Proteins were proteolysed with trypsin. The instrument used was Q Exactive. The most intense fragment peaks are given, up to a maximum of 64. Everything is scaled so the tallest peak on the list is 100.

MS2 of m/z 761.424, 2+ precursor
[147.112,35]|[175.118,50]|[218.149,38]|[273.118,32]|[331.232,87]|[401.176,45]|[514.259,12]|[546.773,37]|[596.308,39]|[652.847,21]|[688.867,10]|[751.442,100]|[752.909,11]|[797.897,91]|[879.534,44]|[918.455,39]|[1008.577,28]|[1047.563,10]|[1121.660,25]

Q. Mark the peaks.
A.
ion	m/z
y1+	147.112
y2+	218.149
b3+	273.118
y3+	331.232
b4+	401.176
b5+	514.259
b10++	546.773
b11++	596.308
b12++	652.847
y7+	751.442
p-NH3++	752.909
y8+	879.534
y9+	1008.577
y10+	1121.660

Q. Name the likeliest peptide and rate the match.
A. SGQQLEKPSHVLAK
Match probability: 99%

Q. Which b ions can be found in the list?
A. b3, b4, b5, b10, b11 and b12.

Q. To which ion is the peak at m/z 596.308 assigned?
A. What appears at m/z 596.308 is b11++, namely the first 11 residues (SGQQLEKPSHV), charge 2+.